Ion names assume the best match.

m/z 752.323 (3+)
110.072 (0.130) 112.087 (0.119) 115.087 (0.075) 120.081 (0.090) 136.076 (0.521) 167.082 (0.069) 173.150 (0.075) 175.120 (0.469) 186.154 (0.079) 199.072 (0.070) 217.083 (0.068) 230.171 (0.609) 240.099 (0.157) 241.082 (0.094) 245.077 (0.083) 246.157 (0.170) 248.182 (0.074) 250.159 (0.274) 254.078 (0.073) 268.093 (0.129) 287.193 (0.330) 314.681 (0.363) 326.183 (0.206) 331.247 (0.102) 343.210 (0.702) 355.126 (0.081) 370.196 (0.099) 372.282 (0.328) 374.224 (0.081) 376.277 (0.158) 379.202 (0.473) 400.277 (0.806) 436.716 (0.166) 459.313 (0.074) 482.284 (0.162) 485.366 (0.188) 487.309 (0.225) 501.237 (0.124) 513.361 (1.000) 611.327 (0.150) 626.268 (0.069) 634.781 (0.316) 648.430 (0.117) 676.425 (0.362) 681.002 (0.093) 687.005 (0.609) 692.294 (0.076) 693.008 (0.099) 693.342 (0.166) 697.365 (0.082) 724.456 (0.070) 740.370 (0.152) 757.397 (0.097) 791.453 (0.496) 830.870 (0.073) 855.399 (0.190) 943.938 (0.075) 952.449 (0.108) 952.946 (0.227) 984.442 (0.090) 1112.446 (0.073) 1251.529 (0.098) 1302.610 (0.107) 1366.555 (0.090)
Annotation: y1+ 175.120 | y2+ 246.157 | y3+ 343.210 | y4++ 250.159 | y5++ 314.681 | y6+ 757.397 | y6++ 379.202 | y7++ 436.716 | y8++ 501.237 | b1+ 287.193 | b2+ 400.277 | b3+ 513.361 | b4+ 676.425 | b5+ 791.453 | y3-NH3+ 326.183 | y4-NH3+ 482.284 | y5-NH3+ 611.327 | y6-NH3+ 740.370 | y6-H2O++ 370.196 | y7-NH3+ 855.399 | y8-NH3+ 984.442 | a2+ 372.282 | a3+ 485.366 | a4+ 648.430 | internal-ED-CO 217.083 | internal-ED 245.077 | immonium R-NH3 112.087 | immonium Y 136.076 | tag ion 230.171
Peptide: (tmt)-GLLYDS(ph)S(ph)EEDEERPAR - confident
Mods: a TMT 6/10/11-plex tag on the N-terminus, phosphorylation on S6 and phosphorylation on S7; Monoisotopic mass: 2253.9395 Da; Matched intensity: 68%; Backbone bonds with an ion: 13 of 15; Source protein: DNA replication licensing factor MCM2 (Mcm2, P97310); Position in protein: 134-149; Protein's organism: Mus musculus; Residues the ladder does not order: S6-E8

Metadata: The biological source of the sample is Mus musculus.